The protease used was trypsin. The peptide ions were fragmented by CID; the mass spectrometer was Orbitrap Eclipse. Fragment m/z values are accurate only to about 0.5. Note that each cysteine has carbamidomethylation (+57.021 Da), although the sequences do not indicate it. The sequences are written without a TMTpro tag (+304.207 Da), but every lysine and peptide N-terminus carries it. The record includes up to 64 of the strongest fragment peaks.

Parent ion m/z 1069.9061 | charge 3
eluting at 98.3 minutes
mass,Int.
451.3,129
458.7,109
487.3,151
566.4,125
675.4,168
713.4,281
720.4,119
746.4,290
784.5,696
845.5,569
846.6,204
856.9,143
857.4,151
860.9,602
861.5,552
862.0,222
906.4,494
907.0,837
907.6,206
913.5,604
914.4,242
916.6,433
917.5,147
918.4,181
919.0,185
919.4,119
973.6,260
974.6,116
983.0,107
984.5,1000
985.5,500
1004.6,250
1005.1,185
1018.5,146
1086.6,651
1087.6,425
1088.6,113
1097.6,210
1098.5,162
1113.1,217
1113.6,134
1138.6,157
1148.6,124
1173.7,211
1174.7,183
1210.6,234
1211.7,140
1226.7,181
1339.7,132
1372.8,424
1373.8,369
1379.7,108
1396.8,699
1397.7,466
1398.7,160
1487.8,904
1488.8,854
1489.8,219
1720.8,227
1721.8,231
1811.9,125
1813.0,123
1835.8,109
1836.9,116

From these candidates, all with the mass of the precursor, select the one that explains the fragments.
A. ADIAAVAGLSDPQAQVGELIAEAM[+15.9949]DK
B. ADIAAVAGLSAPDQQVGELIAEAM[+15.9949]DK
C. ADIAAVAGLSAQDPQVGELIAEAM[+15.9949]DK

Answer: C, ADIAAVAGLSAQDPQVGELIAEAM[+15.9949]DK.

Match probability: 99%
Annotated peaks: 984.5 y(6); 1487.8 b(13); 1488.8 b(13) 13C; 1396.8 y(10); 784.5 y(4); 1086.6 b(9); 913.5 y(5); 860.9 y(13)++; 845.5 b(6); 985.5 y(6) 13C; 906.4 b(16)++; 1397.7 y(10) 13C; 916.6 b(7); 1087.6 b(9) 13C; 1372.8 b(12); 1373.8 b(12) 13C; 746.4 b(5); 713.4 y(3); 973.6 b(8); 914.4 y(5) 13C; 1210.6 y(8); 1721.8 y(13) 13C; 1720.8 y(13); 1113.1 b(20)++; 1173.7 b(10); 1097.6 y(7); 846.6 b(6) 13C; 1174.7 b(10) 13C; 918.4 y(14)++; 1226.7 b(11)-H2O; 675.4 b(4); 1098.5 y(7) 13C; 487.3 b(8)++; 857.4 b(15)++; 917.5 b(7) 13C; 1018.5 y(16)++; 1211.7 y(8) 13C; 1339.7 y(9); 451.3 y(1); 1811.9 b(16); 566.4 y(2); 1148.6 b(21)++; 1813.0 b(16) 13C; 1836.9 y(14) 13C; 974.6 b(8) 13C; 1835.8 y(14); 1379.7 y(10)-NH3 or b(25)++